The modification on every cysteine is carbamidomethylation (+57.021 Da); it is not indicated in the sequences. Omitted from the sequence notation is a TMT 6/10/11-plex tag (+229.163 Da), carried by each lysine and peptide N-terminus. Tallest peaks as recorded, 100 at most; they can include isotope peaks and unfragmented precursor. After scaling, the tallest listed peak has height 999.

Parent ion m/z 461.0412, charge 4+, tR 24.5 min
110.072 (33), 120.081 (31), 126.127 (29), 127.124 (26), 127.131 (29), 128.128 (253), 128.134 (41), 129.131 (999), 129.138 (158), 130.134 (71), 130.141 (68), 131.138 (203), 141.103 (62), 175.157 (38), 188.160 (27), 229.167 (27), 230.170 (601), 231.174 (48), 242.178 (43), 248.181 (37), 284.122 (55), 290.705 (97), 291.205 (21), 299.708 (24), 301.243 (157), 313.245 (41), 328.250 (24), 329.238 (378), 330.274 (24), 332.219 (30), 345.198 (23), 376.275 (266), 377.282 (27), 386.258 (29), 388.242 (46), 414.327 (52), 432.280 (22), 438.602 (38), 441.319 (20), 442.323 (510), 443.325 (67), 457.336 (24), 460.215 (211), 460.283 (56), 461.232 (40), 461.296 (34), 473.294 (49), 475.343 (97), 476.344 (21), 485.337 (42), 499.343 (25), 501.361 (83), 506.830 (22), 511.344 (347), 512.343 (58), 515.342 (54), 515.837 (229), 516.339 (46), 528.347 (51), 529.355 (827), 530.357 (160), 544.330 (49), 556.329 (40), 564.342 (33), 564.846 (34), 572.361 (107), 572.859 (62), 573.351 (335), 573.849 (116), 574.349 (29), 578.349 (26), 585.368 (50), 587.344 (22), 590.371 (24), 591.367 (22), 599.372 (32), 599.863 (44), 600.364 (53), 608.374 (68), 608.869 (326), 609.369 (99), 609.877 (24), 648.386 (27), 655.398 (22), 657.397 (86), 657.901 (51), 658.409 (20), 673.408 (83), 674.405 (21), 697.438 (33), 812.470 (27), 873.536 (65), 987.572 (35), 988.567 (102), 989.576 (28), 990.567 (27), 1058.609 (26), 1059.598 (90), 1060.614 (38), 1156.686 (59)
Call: VLSPADKT[Dehydrated]NVK
Posterior probability: 90%
Modified residues: dehydration on T8
Bond coverage: 9 of 10
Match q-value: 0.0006
Protein: Hemoglobin subunit alpha (HBA1, P69905)
Protein positions: 2-12
Organism: Homo sapiens
Residues the ladder does not order: T8-N9
Ions assigned: y1 = 376.275, y2 = 475.343, y5 2+ = 515.342, y7 2+ = 608.374, b1 = 329.238, b2 = 442.323, b3 = 529.355, b5 = 697.438, b6 = 812.470, b7 2+ = 585.368, y2-H2O = 457.336, y3-NH3 = 572.361, y4-NH3 = 655.398, y5-NH3 2+ = 506.830, y6-NH3 2+ = 564.342, y7-H2O 2+ = 599.372, y7-NH3 2+ = 599.863, y8-NH3 2+ = 648.386, b3-H2O = 511.344, a1 = 301.243, a2 = 414.327, a3 = 501.361, internal PAD = 284.122, internal DK = 473.294, internal ADK = 544.330, internal DKT[Dehydrated] = 556.329, tag ion = 230.170, reporter = 126.127, reporter = 127.124, reporter = 127.131, reporter = 128.128, reporter = 128.134, reporter = 129.131, reporter = 129.138, reporter = 130.134, reporter = 130.141, reporter = 131.138, tag ion M+1 = 231.174, y1 M+1 = 377.282, b2 M+1 = 443.325, y2 M+1 = 476.344, b3-H2O M+1 = 512.343, b3 M+1 = 530.357, y6-NH3 2+ M+1 = 564.846, y7-NH3 2+ M+1 = 600.364

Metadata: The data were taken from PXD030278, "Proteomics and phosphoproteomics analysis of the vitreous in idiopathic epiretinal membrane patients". The sample is from Homo sapiens. Sample conditions: material: vitreous humor. Protease used: trypsin. Instrument: Orbitrap Exploris 480 (fragmentation by HCD).